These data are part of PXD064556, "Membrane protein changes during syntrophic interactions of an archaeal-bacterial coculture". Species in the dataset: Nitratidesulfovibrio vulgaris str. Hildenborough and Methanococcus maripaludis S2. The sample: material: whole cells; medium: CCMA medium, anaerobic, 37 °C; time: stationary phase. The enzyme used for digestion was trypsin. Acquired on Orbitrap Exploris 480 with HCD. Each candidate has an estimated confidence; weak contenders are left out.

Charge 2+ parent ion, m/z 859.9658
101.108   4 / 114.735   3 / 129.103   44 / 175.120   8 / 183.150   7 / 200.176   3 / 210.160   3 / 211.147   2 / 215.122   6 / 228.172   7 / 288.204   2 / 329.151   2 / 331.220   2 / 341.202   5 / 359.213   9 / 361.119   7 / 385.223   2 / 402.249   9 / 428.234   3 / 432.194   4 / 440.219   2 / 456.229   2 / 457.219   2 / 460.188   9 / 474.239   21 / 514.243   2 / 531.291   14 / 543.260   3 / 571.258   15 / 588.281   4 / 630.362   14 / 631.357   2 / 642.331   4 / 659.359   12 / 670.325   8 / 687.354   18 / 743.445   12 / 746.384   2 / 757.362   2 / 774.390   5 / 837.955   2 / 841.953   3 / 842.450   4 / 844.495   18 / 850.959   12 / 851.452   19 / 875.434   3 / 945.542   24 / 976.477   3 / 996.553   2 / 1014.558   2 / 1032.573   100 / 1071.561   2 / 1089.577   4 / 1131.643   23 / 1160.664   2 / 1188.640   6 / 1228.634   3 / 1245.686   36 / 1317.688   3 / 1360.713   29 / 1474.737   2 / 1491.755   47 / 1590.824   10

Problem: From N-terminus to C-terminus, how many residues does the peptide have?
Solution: Length: 15 residues.

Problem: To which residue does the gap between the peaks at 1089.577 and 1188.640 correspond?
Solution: Spacing 99.063 -> valine (V), residue mass 99.068.

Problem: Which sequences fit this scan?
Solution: KVMDNVSTTLVENLR [0.99]

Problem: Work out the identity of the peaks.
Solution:
| m/z | ion |
|---|---|
| 175.120 | y1 |
| 288.204 | y2 |
| 402.249 | y3 |
| 531.291 | y4 |
| 630.362 | y5 |
| 743.445 | y6 |
| 844.495 | y7 |
| 945.542 | y8 |
| 1032.573 | y9 |
| 1131.643 | y10 |
| 1245.686 | y11 |
| 1360.713 | y12 |
| 1491.755 | y13 |
| 746.384 | y13++ |
| 1590.824 | y14 |
| 228.172 | b2 |
| 359.213 | b3 |
| 474.239 | b4 |
| 588.281 | b5 |
| 687.354 | b6 |
| 774.390 | b7 |
| 875.434 | b8 |
| 976.477 | b9 |
| 1089.577 | b10 |
| 1188.640 | b11 |
| 1317.688 | b12 |
| 385.223 | y3-NH3 |
| 1014.558 | y9-H2O |
| 1474.737 | y13-NH3 |
| 210.160 | b2-H2O |
| 211.147 | b2-NH3 |
| 341.202 | b3-H2O |
| 456.229 | b4-H2O |
| 457.219 | b4-NH3 |
| 571.258 | b5-NH3 |
| 670.325 | b6-NH3 |
| 757.362 | b7-NH3 |
| 1071.561 | b10-H2O |
| 101.108 | a1 |
| 200.176 | a2 |
| 331.220 | a3 |
| 659.359 | a6 |
| 850.959 | precursor-H2O++ |
| 851.452 | precursor-NH3++ |
| 361.119 | internal-MDN |
| 460.188 | internal-VMDN |

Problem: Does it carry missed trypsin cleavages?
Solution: missed=1; after K1.

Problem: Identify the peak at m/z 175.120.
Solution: The signal at m/z 175.120 corresponds to y1, namely the last residue (R), charge 1+.

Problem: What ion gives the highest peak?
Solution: The signal at m/z 1032.573 is annotated y9: the last 9 residues (STTLVENLR), charge 1+.

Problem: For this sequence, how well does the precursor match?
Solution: Theoretical m/z = 859.9589, thus error = +8.0 ppm.